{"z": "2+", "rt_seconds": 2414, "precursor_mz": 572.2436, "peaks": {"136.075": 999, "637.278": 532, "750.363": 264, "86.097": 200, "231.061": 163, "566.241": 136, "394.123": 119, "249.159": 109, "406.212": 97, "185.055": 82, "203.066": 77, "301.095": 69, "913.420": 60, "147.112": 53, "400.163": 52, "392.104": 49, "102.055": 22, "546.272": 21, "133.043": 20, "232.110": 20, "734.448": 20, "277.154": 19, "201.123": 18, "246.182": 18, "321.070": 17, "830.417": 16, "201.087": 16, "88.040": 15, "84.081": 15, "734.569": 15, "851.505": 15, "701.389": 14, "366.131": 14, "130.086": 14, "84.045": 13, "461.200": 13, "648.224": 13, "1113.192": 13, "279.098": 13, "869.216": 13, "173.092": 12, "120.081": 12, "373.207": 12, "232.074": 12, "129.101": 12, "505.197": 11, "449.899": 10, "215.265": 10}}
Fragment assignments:
mz,ion
84.08,immonium K-NH3
86.10,immonium L/I
88.04,a1
129.10,y1-H2O
130.09,y1-NH3
133.04,immonium C(cam)
136.08,immonium Y
147.11,y1
203.07,a2
231.06,b2
232.07,int(AC(cam))
246.18,y2
249.16,int(YI-CO)
277.15,int(YI)
279.10,int(DY)
321.07,int(C(cam)C(cam))
366.13,a3
392.10,int(AC(cam)C(cam))
394.12,b3
406.21,y3
566.24,y4
637.28,y5
750.36,y6
913.42,y7
Assignment: DDYIAC(cam)C(cam)VK
Assignment confidence: very high, 99%
Bond coverage: 7 of 8 | Protein match: Sorcin (SRI, P30626) | Position in protein: 157-165 | Taxon: Homo sapiens | Observed mass: 1142.473 Da

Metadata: The material is from Homo sapiens. Recorded for this sample: strain: HCA2-hTert; material: primary fibroblasts; genotype: wild type; treatment: heavy SILAC labeling (13C6 Arg, 13C6 Lys); time: 4 days of labeling; medium: SILAC MEM with 15% dialyzed FBS; setting: confluent quiescent culture; fraction: 2. Ion dissociation was performed by HCD.